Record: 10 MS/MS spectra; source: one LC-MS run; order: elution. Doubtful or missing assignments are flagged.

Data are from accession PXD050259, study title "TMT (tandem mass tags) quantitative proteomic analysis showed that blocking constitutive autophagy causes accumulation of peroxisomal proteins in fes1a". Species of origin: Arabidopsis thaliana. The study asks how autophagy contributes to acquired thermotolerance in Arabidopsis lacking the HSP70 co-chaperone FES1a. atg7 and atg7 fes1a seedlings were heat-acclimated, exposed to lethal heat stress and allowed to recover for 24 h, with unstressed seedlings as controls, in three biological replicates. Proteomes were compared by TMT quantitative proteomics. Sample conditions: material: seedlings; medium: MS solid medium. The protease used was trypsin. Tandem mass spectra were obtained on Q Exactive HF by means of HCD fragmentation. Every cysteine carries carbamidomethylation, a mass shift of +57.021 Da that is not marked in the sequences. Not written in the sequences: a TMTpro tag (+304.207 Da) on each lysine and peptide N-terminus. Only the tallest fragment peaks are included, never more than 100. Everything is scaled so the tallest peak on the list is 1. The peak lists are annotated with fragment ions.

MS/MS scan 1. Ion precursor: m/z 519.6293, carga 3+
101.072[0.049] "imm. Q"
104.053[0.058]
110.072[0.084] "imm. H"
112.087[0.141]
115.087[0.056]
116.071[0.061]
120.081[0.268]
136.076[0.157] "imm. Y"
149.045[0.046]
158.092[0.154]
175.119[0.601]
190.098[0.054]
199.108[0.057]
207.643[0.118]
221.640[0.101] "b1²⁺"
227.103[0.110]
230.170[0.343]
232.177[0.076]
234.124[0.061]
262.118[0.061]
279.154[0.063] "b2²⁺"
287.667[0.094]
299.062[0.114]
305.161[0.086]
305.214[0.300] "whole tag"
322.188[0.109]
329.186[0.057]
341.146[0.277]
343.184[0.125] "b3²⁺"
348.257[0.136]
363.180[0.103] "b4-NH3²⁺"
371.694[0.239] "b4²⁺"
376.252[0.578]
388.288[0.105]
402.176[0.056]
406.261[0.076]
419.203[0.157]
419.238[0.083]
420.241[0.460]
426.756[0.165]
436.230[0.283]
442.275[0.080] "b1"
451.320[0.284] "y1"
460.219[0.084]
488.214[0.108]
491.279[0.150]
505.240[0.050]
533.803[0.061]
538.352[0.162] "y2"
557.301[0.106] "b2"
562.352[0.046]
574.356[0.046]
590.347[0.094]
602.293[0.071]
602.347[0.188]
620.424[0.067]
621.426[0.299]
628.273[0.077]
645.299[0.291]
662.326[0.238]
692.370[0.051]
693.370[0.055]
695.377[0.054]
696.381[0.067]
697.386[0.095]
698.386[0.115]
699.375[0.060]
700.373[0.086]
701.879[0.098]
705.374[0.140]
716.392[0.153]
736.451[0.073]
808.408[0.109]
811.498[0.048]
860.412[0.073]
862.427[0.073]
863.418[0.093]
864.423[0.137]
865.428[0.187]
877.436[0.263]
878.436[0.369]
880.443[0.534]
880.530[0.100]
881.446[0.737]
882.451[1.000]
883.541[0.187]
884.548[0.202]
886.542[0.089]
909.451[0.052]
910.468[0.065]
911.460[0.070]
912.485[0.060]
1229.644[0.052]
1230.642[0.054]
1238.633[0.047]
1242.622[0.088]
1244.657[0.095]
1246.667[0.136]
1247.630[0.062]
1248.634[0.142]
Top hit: HDQGLYSK at M+1
Conf.: low, 60%
Could also be: ADVDMNKR (very low, 10%)

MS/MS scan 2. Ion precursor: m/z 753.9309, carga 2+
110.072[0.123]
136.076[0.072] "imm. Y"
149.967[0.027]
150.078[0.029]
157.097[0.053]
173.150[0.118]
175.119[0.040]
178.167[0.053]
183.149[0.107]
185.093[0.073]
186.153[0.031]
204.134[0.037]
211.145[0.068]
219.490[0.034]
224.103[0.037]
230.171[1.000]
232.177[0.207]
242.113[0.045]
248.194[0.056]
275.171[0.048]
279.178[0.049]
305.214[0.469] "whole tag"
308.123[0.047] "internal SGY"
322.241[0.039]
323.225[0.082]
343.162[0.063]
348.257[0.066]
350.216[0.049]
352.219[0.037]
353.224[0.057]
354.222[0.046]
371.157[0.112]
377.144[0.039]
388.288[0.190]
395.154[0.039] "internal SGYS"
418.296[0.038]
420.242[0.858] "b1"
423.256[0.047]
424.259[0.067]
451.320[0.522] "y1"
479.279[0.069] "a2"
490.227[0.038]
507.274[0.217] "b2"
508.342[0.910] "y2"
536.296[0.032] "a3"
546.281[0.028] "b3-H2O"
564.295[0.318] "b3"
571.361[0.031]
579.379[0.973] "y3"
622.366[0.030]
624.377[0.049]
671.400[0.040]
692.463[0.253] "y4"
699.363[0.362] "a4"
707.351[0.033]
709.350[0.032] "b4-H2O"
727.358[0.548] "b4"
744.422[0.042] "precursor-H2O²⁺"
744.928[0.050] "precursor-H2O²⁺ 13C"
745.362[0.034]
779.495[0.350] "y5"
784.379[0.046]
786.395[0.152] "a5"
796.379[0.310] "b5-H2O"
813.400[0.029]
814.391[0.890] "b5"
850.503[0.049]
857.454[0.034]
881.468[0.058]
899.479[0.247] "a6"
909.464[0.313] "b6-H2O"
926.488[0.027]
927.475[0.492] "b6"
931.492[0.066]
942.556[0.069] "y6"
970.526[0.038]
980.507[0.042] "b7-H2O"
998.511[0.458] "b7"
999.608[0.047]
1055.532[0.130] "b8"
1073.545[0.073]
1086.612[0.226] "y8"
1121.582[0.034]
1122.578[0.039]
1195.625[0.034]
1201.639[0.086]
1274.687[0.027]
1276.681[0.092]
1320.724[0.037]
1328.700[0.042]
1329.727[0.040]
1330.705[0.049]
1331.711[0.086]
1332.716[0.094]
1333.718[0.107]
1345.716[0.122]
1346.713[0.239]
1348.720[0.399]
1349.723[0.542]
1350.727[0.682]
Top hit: DSGYSIAGK at M+1
Conf.: very high, 99%

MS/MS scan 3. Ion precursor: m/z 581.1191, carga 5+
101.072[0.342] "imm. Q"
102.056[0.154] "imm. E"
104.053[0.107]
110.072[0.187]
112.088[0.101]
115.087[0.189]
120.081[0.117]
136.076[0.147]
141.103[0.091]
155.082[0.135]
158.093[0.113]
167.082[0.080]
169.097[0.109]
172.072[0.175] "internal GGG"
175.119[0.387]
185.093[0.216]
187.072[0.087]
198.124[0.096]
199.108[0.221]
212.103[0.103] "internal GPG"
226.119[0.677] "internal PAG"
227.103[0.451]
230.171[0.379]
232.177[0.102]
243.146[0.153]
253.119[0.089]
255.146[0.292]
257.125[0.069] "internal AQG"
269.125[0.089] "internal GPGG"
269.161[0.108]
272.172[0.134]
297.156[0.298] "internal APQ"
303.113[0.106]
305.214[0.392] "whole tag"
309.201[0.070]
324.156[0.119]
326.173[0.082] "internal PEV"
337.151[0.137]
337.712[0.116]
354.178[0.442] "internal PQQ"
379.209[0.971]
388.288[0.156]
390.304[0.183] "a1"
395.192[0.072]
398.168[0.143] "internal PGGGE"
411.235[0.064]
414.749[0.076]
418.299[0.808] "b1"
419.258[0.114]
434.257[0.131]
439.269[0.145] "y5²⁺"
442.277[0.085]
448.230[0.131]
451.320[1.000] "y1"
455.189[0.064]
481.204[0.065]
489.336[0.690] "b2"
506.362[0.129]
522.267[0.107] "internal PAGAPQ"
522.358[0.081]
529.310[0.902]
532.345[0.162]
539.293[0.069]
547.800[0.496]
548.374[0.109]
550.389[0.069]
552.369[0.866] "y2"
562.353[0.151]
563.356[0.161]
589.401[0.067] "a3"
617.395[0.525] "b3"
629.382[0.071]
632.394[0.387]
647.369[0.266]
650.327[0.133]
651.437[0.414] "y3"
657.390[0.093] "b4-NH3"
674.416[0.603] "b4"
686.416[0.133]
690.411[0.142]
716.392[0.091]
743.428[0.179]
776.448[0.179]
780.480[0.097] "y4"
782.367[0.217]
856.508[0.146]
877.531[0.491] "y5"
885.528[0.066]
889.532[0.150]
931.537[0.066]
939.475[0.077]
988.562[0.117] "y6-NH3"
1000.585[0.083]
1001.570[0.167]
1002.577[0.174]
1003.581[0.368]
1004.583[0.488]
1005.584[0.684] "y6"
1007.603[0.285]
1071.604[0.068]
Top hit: LAQGPGGGETTTPAGAPQQPEVTK at M+1
Conf.: high, 90%

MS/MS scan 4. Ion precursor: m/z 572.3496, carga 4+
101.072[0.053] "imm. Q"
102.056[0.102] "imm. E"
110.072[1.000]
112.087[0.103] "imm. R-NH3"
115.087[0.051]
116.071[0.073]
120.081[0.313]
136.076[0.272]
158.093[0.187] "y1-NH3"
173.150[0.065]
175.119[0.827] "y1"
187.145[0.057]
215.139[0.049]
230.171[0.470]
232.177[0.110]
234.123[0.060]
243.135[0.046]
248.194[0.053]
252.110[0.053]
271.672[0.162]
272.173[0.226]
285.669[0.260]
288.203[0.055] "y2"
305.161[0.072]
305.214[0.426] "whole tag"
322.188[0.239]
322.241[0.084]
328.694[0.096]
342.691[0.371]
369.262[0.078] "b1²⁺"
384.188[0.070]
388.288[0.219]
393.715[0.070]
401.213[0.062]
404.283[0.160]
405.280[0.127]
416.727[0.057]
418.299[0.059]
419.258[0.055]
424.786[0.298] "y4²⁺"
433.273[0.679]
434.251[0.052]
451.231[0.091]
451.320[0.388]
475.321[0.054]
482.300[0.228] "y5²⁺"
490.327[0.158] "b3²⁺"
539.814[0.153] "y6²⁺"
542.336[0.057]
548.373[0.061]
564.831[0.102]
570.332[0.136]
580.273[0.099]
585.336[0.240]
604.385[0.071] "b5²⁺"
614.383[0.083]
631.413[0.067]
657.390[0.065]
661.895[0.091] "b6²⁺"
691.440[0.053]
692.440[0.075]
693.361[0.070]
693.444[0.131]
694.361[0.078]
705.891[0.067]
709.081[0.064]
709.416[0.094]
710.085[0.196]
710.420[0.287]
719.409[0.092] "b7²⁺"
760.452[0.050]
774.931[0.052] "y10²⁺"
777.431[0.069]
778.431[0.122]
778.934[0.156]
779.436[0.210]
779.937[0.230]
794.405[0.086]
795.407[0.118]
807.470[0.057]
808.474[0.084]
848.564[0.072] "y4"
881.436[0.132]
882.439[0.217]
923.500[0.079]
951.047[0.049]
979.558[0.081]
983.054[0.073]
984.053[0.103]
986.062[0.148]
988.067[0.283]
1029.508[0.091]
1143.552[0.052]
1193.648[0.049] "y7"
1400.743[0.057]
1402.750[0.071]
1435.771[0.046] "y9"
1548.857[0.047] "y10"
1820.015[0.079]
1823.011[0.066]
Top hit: KLEIDDDQKLR at M+1
Conf.: very high, 99%

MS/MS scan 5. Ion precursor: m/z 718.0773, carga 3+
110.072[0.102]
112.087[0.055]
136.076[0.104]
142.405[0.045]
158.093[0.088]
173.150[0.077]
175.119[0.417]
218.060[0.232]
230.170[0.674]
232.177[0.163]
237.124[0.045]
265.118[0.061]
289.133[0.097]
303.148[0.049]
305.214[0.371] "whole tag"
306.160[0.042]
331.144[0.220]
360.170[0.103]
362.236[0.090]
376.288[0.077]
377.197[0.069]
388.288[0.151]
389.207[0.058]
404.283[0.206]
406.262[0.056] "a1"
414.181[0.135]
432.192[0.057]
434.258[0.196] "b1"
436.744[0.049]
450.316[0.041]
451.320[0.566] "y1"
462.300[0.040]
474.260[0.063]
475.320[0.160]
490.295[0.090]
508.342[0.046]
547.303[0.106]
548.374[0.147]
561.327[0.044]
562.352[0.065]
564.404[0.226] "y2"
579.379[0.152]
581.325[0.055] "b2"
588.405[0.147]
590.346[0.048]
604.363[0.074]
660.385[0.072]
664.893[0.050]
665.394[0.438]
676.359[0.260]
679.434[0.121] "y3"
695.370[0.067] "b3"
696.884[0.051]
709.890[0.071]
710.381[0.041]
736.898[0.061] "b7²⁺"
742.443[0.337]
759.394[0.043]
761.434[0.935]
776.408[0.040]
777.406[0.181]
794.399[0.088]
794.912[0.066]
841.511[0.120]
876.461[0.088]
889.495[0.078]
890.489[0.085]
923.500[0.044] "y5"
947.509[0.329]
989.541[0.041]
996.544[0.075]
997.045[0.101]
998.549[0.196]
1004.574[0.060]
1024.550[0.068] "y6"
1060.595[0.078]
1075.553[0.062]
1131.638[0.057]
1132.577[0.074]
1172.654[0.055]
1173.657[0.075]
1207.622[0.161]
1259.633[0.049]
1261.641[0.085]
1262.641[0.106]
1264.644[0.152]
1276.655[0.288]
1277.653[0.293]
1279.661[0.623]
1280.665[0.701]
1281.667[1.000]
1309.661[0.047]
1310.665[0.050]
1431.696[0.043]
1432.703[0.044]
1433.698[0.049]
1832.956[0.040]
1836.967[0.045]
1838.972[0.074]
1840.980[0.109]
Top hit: EFNKTEDDLK at M+1
Conf.: high, 90%

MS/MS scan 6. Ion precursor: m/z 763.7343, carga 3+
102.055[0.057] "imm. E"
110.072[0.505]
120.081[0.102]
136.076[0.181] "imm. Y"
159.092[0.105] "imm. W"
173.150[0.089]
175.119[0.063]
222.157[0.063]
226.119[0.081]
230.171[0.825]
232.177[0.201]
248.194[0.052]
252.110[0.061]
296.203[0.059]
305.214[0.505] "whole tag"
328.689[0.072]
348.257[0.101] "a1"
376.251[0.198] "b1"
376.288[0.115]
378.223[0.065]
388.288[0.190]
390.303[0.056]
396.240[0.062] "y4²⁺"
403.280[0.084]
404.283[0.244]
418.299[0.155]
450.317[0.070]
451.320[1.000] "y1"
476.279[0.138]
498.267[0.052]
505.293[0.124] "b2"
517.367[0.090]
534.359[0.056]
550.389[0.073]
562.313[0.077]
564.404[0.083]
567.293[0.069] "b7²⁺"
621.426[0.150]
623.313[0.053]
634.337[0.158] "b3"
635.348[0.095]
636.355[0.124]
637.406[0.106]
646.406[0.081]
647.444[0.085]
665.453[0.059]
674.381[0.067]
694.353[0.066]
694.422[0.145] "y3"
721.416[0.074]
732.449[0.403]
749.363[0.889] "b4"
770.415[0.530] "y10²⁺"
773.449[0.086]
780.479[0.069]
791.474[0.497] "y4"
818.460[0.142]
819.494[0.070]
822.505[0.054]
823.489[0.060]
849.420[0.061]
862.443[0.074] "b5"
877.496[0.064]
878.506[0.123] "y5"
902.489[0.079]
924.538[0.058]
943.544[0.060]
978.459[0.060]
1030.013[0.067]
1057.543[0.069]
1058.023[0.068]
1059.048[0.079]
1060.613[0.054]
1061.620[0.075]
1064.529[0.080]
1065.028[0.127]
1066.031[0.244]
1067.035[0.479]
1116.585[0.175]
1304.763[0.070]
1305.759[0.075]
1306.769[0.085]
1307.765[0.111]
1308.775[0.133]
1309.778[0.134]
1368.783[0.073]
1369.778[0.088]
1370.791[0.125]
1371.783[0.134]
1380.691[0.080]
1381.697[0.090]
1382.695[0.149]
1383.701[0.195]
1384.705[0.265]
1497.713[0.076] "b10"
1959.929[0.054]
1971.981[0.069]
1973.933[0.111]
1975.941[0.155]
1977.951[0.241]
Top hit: AEEDLRDNYSPGWK at M+1
Conf.: very high, 99%

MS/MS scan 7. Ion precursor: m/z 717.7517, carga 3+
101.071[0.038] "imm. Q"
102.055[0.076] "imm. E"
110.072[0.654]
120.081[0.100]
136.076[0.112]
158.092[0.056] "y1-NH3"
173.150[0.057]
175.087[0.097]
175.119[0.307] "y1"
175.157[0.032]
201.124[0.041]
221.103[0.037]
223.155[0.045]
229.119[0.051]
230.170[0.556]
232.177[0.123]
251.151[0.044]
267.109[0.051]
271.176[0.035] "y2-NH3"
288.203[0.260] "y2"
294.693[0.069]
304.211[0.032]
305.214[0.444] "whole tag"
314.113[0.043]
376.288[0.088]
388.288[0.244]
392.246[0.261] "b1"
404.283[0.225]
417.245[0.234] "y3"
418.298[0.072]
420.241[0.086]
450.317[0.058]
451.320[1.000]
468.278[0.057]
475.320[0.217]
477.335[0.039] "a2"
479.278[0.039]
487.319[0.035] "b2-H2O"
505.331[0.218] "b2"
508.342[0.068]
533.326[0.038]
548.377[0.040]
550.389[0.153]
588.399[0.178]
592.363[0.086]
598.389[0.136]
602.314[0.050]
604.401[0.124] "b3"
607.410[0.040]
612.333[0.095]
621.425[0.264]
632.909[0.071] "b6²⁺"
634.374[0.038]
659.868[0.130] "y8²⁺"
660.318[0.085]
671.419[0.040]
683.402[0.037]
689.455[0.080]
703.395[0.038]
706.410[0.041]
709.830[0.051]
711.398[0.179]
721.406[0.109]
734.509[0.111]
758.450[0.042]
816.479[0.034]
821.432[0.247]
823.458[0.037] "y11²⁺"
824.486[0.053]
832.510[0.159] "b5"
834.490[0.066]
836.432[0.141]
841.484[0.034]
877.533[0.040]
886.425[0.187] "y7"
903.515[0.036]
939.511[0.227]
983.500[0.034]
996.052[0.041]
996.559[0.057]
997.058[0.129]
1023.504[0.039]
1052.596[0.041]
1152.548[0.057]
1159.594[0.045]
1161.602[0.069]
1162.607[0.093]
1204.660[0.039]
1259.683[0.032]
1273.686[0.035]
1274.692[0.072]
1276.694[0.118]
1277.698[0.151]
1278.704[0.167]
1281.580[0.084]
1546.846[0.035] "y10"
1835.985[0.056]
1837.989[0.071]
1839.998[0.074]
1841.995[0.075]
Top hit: SLVLDKPEQDELR at M+1
Conf.: very high, 99%

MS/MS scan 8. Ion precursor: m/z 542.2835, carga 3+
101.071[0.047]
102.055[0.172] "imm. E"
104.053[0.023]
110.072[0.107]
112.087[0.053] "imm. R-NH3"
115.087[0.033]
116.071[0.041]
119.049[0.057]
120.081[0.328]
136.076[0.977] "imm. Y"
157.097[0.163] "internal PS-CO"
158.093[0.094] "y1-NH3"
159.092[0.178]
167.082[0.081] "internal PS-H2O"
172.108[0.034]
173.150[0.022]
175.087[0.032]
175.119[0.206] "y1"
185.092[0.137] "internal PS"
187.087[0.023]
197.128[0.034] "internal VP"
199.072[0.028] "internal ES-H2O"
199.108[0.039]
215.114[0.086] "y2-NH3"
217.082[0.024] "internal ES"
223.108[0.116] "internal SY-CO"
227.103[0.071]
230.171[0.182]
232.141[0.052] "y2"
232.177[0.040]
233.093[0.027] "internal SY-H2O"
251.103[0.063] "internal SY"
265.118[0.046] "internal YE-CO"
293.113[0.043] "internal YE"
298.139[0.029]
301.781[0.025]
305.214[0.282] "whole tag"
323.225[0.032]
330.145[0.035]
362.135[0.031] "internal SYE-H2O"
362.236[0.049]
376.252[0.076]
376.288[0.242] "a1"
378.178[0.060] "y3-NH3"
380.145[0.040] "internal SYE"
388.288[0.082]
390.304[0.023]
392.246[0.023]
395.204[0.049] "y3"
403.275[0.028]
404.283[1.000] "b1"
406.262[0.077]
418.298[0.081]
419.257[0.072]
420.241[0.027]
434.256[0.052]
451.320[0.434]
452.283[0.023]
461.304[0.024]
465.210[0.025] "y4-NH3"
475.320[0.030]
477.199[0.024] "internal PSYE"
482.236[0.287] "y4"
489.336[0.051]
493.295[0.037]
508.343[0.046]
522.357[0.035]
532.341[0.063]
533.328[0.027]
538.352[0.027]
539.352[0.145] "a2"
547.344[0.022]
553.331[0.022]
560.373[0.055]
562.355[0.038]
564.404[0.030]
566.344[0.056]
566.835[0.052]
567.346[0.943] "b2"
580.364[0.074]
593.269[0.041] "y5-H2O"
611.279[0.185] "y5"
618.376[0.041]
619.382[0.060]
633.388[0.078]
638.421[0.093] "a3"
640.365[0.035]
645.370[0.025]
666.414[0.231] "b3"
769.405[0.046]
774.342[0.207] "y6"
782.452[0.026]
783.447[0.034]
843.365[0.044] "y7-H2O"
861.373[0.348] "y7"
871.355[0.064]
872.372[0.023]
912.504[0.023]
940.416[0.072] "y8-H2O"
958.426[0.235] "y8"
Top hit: VYVPSYESYGR at M+1
Conf.: very high, 99%

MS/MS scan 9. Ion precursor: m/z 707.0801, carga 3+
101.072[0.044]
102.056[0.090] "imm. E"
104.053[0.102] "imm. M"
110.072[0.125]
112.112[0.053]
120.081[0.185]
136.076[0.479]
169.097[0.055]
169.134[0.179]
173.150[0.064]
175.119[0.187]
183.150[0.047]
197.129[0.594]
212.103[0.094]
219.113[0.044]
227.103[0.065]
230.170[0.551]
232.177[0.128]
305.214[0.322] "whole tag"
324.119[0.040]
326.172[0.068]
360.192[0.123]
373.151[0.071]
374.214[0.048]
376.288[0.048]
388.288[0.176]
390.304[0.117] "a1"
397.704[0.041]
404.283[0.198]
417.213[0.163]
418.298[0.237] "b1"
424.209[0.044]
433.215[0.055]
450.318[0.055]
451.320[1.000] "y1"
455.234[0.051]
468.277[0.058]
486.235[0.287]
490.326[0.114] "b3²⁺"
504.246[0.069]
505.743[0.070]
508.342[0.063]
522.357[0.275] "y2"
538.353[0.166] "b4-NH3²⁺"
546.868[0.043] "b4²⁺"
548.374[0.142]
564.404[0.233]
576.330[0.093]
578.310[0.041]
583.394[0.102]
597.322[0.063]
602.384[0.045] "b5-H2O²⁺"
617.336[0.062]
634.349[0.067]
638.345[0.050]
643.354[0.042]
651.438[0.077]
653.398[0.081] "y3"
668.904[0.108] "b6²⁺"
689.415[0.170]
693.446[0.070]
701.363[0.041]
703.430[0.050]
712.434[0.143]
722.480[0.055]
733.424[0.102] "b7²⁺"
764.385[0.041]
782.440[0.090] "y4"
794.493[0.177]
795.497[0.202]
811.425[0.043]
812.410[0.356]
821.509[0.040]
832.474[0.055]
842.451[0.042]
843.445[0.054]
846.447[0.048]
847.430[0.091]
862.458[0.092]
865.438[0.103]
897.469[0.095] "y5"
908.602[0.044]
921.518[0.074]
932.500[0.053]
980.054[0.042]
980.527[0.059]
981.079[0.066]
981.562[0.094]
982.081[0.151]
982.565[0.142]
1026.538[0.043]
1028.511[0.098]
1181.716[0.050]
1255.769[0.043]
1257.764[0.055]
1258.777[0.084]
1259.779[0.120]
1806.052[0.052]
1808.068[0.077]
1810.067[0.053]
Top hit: IKEIEDEMAK at M+1
Conf.: very high, 99%

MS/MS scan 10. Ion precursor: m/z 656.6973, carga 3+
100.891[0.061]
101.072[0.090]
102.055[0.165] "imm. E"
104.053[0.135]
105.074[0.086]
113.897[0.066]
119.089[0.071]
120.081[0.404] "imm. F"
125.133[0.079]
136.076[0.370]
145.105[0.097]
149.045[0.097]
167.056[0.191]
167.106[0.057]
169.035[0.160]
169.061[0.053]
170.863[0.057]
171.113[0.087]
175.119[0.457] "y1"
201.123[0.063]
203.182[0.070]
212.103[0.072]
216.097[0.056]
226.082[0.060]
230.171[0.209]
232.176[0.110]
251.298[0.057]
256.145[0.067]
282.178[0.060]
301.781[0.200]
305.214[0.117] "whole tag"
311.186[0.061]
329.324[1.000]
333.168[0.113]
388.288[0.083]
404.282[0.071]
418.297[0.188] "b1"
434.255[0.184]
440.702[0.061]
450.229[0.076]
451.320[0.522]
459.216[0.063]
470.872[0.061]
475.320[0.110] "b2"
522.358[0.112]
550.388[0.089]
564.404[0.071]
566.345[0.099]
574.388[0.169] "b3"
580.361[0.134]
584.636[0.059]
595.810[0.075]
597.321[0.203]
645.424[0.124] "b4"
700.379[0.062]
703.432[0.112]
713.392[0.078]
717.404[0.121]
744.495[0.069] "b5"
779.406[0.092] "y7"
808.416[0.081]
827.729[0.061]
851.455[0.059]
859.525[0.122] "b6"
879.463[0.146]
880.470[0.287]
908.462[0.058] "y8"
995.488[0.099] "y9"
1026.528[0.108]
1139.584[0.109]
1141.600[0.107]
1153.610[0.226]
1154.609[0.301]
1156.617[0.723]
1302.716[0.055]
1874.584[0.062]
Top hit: IGVAVDLSEESAFAVR at M+1
Conf.: very high, 99%